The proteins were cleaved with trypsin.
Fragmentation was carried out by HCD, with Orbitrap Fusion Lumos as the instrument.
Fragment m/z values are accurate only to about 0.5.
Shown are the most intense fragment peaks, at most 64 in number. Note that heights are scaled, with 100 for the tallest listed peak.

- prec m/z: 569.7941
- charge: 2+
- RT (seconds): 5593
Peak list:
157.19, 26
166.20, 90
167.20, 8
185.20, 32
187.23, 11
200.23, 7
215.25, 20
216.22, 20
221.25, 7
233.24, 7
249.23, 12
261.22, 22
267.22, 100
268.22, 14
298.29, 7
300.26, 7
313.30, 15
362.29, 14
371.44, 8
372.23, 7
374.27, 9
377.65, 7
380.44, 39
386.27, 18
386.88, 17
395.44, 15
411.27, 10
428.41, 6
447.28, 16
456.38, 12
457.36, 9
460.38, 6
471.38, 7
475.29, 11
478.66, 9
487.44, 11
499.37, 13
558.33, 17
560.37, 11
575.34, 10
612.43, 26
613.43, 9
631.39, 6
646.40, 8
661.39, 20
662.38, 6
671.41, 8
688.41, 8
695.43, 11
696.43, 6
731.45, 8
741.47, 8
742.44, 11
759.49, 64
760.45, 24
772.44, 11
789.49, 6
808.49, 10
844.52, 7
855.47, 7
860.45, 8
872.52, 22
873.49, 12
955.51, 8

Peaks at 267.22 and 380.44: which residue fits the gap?
The observed gap, 113.22, agrees with the residue mass of leucine or isoleucine (L/I), 113.08.

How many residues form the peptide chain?
10 residues long.

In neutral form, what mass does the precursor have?
Computed: 1137.574 Da. Method: (m/z − 1.00728) × 2.

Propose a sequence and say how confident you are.
LAQGELM(+15.99)ITF (confidence 99%)

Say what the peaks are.
166.20 -> y(1) | 267.22 -> y(2) | 380.44 -> y(3) | 185.20 -> b(2) | 313.30 -> b(3) | 499.37 -> b(5) | 612.43 -> b(6) | 759.49 -> b(7) | 872.52 -> b(8) | 249.23 -> y(2)-H2O | 362.29 -> y(3)-H2O | 808.49 -> y(7)-H2O | 741.47 -> b(7)-H2O | 742.44 -> b(7)-NH3 | 855.47 -> b(8)-NH3 | 955.51 -> b(9)-H2O | 157.19 -> a(2) | 471.38 -> a(5) | 731.45 -> a(7) | 844.52 -> a(8) | 613.43 -> b(6) iso1 | 760.45 -> b(7) iso1 | 873.49 -> b(8) iso1

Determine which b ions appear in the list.
b2, b3, b5, b6, b7 and b8.